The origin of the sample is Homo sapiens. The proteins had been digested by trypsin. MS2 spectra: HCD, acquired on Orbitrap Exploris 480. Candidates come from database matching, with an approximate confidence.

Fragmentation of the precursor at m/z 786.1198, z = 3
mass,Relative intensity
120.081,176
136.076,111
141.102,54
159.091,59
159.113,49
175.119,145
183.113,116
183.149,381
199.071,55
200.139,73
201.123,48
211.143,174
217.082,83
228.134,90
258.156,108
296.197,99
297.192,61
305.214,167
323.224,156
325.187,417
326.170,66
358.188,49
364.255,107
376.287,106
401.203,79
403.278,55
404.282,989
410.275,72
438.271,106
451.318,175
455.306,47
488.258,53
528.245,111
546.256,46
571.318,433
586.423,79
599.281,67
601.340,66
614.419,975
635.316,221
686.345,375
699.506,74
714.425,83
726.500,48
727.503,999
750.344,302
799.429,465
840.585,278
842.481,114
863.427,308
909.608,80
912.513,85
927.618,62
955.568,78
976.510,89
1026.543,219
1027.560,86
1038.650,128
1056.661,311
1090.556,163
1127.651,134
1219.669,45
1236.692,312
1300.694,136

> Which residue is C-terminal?
Arginine, i.e. R.

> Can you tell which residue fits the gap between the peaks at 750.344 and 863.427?
The gap amounts to 113.083; the matching residue is leucine or isoleucine (L/I) at residue mass 113.084.

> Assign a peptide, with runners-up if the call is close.
(tmtpro)-VPLLLSEPINIIDALEM(ox)R, 0.99

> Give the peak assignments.
175.12 is y1, 635.32 is y5, 750.34 is y6, 863.43 is y7, 976.51 is y8, 1090.56 is y9, 1300.69 is y11, 404.28 is b1, 614.42 is b3, 727.50 is b4, 840.59 is b5, 927.62 is b6, 1056.66 is b7, 258.16 is y2-64, 571.32 is y5-64, 686.35 is y6-64, 799.43 is y7-64, 912.51 is y8-64, 1236.69 is y11-64, 909.61 is b6-18, 1038.65 is b7-18, 376.29 is a1, 586.42 is a3, 699.51 is a4, 183.11 is int(LS-18), 183.15 is int(PL-28), 199.07 is int(SE-18), 200.14 is int(IN-28), 201.12 is int(LS), 211.14 is int(PL), 217.08 is int(SE), 228.13 is int(IN), 325.19 is int(PIN), 438.27 is int(PINI), 305.21 is whole tag

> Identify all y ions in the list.
y1, y5, y6, y7, y8, y9 and y11.

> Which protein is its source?
Apolipoprotein B-100 (APOB, P04114), residues 2026 to 2043.